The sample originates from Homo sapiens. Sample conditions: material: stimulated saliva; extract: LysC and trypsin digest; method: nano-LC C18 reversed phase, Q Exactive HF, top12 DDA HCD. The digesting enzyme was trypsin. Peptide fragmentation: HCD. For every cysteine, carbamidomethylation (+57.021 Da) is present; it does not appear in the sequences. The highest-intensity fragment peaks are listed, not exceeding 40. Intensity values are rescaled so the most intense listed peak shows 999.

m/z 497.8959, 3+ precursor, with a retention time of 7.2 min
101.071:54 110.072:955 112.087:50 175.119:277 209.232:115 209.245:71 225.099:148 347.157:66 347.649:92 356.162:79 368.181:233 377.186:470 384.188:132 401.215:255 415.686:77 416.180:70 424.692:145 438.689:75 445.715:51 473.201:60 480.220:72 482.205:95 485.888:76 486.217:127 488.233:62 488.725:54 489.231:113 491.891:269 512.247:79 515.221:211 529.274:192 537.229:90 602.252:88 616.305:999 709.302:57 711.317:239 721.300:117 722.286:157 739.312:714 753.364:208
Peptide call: QDRDSHHSQPER
Conf.: almost certain, 99%
Modifications: none
Monoisotopic mass: 1490.6611 Da
Error: +3.2 ppm
Backbone bonds with an ion: 7 of 11
Protein: Repetin (RPTN, Q6XPR3)
Protein positions: 164-175
Organism: Homo sapiens
Measured neutral mass: 1490.666 Da
Peak labels: 616.31 [y5] | 110.07 [immonium H] | 739.31 [b6] | 377.19 [y6++] | 175.12 [y1] | 491.89 [precursor-H2O+++] | 401.22 [y3] | 711.32 [a6] | 368.18 [y6-H2O++] | 515.22 [b4] | 753.36 [y6] | 529.27 [y4] | 722.29 [b6-NH3] | 225.10 [SH internal] | 384.19 [y3-NH3] | 721.30 [b6-H2O] | 489.23 [y8++] | 482.21 [b8++] | 537.23 [b9-H2O++] | 602.25 [b5] | 512.25 [y4-NH3] | 438.69 [b7++] | 473.20 [b8-H2O++] | 101.07 [a1] | 445.72 [y7++] | 112.09 [immonium R-NH3]